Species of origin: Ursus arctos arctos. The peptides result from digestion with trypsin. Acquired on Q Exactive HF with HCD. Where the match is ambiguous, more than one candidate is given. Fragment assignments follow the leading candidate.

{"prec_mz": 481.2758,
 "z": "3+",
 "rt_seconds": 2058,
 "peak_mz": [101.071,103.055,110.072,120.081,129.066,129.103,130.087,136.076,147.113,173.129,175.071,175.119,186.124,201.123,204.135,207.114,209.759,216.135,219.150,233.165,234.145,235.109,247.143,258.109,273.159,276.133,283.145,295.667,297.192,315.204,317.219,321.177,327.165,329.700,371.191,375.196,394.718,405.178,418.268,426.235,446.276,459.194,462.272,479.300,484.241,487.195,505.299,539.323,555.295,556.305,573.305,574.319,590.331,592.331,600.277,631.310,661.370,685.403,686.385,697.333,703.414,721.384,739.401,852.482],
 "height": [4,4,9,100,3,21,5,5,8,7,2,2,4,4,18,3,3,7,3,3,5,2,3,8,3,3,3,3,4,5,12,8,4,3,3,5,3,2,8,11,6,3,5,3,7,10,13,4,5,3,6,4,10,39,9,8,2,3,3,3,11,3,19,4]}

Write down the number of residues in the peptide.
Length: 13 residues.

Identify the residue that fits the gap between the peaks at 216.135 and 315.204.
The separation is 99.069, consistent with valine (V) at residue mass 99.068.

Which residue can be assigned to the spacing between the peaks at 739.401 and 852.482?
The distance between the peaks is 113.081, which fits the residue mass of leucine or isoleucine (L/I), 113.084.

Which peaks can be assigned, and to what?
147.113 y1 +K, 204.135 y2 +G, 317.219 y3 +L, 418.268 y4 +T, 505.299 y5 +S, 592.331 y6 +S, 739.401 y7 +F, 852.482 y8 +L, 216.135 b2 +SK, 315.204 b3 +V, 462.272 b4 +F, 590.331 b5 +Q, 295.667 b5 2+, 703.414 b6 +L, 129.103 y1-H2O, 130.087 y1-NH3, 186.124 y2-H2O, 201.123 y4-NH3 2+, 574.319 y6-H2O, 721.384 y7-H2O, 297.192 b3-H2O, 573.305 b5-NH3, 685.403 b6-H2O, 686.385 b6-NH3, 175.071 internal-SS, 207.114 internal-FS-CO, 219.150 internal-VF-CO, 235.109 internal-FS, 247.143 internal-VF, 276.133 internal-FQ, 101.071 immonium Q, 120.081 immonium F

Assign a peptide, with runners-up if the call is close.
SKVFQLFSSTLGK 0.99

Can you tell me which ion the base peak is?
m/z 120.081 corresponds to immonium F, i.e. the immonium ion of phenylalanine.

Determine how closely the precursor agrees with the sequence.
A theoretical m/z of 481.2732 puts the error at +5.5 ppm.

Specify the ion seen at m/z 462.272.
The peak at m/z 462.272 is b4: the first 4 residues (SKVF), charge 1+.

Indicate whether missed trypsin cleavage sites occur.
1, C-terminal to K2.